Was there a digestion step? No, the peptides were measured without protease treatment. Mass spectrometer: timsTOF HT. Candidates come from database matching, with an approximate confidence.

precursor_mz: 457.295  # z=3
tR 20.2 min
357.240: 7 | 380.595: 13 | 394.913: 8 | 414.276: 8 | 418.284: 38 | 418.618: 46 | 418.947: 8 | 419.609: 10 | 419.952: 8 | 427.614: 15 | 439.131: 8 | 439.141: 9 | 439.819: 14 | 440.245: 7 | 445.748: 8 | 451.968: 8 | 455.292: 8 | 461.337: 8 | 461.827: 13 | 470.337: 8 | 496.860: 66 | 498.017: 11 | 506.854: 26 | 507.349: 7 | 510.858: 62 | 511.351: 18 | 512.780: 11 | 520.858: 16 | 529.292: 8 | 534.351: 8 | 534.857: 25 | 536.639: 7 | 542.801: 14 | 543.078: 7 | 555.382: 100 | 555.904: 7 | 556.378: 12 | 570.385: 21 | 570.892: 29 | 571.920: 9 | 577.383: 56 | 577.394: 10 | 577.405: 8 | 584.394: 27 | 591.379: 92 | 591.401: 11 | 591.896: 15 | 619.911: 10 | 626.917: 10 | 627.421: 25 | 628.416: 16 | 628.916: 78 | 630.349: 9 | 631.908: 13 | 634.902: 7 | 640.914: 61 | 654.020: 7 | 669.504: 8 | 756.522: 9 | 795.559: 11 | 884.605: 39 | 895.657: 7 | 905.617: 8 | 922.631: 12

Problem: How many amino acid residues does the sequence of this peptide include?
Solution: A total of 12 residues.

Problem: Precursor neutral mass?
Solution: M = (m/z − 1.00728) × 3 = 1368.863 Da.

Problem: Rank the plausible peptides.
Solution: {"(+42.01)-AFPKKKLRGLVA": "near certain"}

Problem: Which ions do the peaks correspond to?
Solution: y6 (628.416), y8 (884.605), y9²⁺ (506.854), y10²⁺ (555.382), y11²⁺ (628.916), b10²⁺ (591.379), b11²⁺ (640.914), b11-H2O²⁺ (631.908)

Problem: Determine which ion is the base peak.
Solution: At m/z 555.382 the ion is y10²⁺, which denotes the last 10 residues (PKKKLRGLVA), charge 2+.

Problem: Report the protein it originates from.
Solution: N-acetylneuraminate lyase (Npl, Q9DCJ9), residues 2 to 13.

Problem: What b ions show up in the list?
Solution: b10 and b11.

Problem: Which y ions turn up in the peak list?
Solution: y6, y8, y9, y10 and y11.